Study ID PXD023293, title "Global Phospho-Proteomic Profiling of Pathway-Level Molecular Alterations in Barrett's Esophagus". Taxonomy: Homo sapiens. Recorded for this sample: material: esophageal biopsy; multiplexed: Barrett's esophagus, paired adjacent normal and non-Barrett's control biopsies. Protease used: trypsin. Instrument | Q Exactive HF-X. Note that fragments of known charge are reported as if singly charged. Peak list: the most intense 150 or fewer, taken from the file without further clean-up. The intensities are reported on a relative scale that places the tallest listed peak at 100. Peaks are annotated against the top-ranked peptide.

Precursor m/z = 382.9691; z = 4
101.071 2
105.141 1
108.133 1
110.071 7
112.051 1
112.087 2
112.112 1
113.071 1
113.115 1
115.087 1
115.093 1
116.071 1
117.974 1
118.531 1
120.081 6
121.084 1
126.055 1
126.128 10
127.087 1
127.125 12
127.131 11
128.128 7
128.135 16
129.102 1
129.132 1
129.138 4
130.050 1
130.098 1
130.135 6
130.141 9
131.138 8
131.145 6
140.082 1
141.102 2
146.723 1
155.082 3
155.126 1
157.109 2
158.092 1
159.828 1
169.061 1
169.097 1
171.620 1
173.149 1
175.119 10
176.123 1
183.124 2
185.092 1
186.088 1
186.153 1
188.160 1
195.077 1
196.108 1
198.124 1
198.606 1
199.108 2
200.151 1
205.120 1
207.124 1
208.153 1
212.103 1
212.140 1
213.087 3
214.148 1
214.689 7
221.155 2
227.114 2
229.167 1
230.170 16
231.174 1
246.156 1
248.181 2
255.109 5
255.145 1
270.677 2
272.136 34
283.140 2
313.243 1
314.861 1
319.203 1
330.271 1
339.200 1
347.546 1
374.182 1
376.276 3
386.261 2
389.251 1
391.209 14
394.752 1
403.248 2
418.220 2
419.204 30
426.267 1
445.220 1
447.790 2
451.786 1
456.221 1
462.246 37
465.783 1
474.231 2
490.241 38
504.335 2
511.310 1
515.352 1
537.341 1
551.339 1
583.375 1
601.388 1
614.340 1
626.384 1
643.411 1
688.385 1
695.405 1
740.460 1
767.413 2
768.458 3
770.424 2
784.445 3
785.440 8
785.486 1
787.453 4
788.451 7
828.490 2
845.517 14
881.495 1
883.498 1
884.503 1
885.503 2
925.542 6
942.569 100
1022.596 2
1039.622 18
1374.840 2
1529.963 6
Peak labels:
y1 +R: 175.119
y4^2 +QQK[TMT6plex]: 394.752
y5 +G: 845.517
y6 +P: 942.569
y6^3: 314.861
y7 +P: 1039.622
b2 +RD: 272.136
b3 +F: 419.204
b4 +A: 490.241
y1-H2O: 157.109
y1-NH3: 158.092
y2-NH3: 515.352
y3-NH3: 643.411
y5-NH3: 828.490
y6-NH3: 925.542
y7-NH3: 1022.596
b2-NH3: 255.109
a3: 391.209
a4: 462.246
internal-PG-CO: 127.087
internal-AP-CO: 141.102
internal-PG: 155.082
internal-AP: 169.097
internal-GQ: 186.088
internal-PGQ: 283.140
internal-PGQQK[TMT6plex]: 768.458
immonium Q: 101.071
immonium R-NH3: 112.087
immonium F: 120.081
cleaved tag: 230.170
reporter: 126.128
reporter: 127.125
reporter: 127.131
reporter: 128.128
reporter: 128.135
reporter: 129.132
reporter: 129.138
reporter: 130.135
reporter: 130.141
reporter: 131.138
reporter: 131.145
immonium F+i: 121.084
y1+i: 176.123
cleaved tag+i: 231.174
Best match: RDFAPPGQQK[TMT6plex]R, probability 0.99
Mods: a TMT 6/10/11-plex tag on K10
Calculated mass: 1527.8473 Da
Precursor mass error: -0.0 ppm
Matched intensity: 78%
Cleavages seen: 7 of 10
Organism: Homo sapiens
Precursor neutral mass: 1527.847 Da
Order not fixed by the main ion series: R1-D2, Q8-K10